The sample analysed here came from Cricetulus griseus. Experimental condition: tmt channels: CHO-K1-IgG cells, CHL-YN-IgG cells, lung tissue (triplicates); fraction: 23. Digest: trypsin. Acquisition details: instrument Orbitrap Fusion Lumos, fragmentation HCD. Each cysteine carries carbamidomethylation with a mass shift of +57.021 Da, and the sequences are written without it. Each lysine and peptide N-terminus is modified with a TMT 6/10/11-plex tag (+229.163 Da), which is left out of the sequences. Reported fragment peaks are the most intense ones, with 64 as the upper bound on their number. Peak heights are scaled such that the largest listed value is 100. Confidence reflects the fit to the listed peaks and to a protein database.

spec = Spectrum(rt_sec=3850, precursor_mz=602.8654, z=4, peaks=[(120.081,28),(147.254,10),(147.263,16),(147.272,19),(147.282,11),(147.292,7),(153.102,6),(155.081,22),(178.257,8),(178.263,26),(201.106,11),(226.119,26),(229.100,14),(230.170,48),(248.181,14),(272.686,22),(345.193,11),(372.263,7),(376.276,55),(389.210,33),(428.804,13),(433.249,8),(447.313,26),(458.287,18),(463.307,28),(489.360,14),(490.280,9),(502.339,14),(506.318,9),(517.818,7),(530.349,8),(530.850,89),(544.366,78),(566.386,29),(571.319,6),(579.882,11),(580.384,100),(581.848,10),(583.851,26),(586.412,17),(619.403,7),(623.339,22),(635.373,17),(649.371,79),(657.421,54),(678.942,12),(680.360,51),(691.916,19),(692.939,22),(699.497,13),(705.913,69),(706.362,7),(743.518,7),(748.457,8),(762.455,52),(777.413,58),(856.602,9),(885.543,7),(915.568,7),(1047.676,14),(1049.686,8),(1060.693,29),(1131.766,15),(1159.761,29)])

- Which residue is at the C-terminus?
  Lysine, K.

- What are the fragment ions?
  376.276 y1+ +K; 447.313 y2+ +A; 544.366 y3+ +P; 272.686 y3++; 885.543 y6+ +PMI; 915.568 b5+; 458.287 b5++; 583.851 b8++ +PPG; 649.371 b9++ +M; 705.913 b10++ +I; 762.455 b11++ +L; 230.170 intact tag

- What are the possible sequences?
  #1 GSSPKPPGMILPMIPAK (99%)
Likely co-fragmented peptide: KGVLFGVPGAFTPGCSK, charge 4, m/z 603.10; its peaks: 463.307 y2+; 623.339 y3+; 680.360 y4+; 743.518 b3+; 777.413 y5+; 856.602 b4+; 1060.693 b6+; 1159.761 b7+